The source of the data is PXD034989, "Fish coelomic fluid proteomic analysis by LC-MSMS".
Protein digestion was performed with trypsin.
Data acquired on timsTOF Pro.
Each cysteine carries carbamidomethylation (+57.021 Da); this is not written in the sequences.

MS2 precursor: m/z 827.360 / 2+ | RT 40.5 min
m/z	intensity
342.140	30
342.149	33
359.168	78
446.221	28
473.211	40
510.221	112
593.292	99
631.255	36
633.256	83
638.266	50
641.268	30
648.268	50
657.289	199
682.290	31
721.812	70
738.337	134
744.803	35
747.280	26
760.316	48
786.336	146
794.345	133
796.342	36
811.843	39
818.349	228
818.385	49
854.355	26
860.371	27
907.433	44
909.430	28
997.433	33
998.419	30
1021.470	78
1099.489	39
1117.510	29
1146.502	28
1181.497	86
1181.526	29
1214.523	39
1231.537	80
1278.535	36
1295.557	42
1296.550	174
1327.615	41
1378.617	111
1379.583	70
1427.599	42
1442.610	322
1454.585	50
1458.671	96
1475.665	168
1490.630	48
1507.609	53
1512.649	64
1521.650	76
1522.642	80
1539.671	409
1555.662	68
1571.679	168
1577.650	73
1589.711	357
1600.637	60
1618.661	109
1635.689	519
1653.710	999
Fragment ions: 342.149 b3-NH3 | 359.168 b3 | 446.221 y4-CH4SO | 473.211 b4 | 510.221 y4 | 593.292 y5-CH4SO | 633.256 b5 | 648.268 y10 2+ | 657.289 y5 | 721.812 y11 2+ | 747.280 b6 | 794.345 y6 | 818.349 precursor-H2O 2+ | 860.371 b7 | 907.433 y7 | 997.433 b8 | 1021.470 y8 | 1117.510 y9-CH4SO | 1181.497 y9 | 1214.523 b10-NH3 | 1231.537 b10 | 1278.535 y10-NH3 | 1295.557 y10 | 1378.617 y11-CH4SO | 1442.610 y11 | 1475.665 y12-CH4SO | 1507.609 b12 | 1521.650 y12-H2O | 1522.642 y12-NH3 | 1539.671 y12 | 1653.710 precursor
Sequence: NPFNCNLHFSM(+15.99)EK (0.99)
Molecular formula: C71H104N20O22S2
Bond coverage: 11 of 12
Protein: Alpha-2-macroglobulin (LOC106580937, A0ABM3DLD8)
Neutral mass: 1652.705 Da